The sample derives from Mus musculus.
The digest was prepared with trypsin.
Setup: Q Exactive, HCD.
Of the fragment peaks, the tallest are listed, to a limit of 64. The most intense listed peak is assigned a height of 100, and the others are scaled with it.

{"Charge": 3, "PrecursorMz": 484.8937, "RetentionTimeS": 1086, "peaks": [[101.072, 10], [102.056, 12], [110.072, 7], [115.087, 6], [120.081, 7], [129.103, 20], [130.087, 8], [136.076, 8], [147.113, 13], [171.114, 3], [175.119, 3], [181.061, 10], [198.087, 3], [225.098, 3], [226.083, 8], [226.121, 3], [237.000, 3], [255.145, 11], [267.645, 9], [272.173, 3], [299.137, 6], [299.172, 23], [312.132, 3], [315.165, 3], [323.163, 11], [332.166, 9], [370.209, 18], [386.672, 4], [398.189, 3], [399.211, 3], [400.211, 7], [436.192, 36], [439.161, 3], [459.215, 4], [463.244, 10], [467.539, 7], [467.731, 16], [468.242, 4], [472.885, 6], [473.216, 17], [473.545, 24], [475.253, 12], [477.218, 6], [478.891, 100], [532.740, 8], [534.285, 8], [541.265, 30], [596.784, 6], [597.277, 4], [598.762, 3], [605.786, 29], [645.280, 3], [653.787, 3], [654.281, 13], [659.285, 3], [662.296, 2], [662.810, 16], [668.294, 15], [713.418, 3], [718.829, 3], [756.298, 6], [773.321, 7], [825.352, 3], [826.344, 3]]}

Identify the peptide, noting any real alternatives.
QNEFRDEAC[+57.0215]RK
ID confidence: near certain, 99%

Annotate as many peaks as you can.
mz,ion
101.072,a(1)
102.056,imm. E
120.081,imm. F
129.103,y(1)-H2O
130.087,y(1)-NH3
147.113,y(1)
225.098,b(2)-H2O
226.083,b(2)-NH3
267.645,y(4)^2
323.163,y(5)-H2O^2
332.166,y(5)^2
386.672,b(6)-H2O^2
459.215,y(7)-NH3^2
463.244,y(3)
467.731,y(7)^2
478.891,parent-H2O^3
534.285,y(4)
541.265,y(8)^2
596.784,y(9)-H2O^2
597.277,y(9)-NH3^2
605.786,y(9)^2
653.787,b(10)^2
662.810,y(10)^2
773.321,b(6)-NH3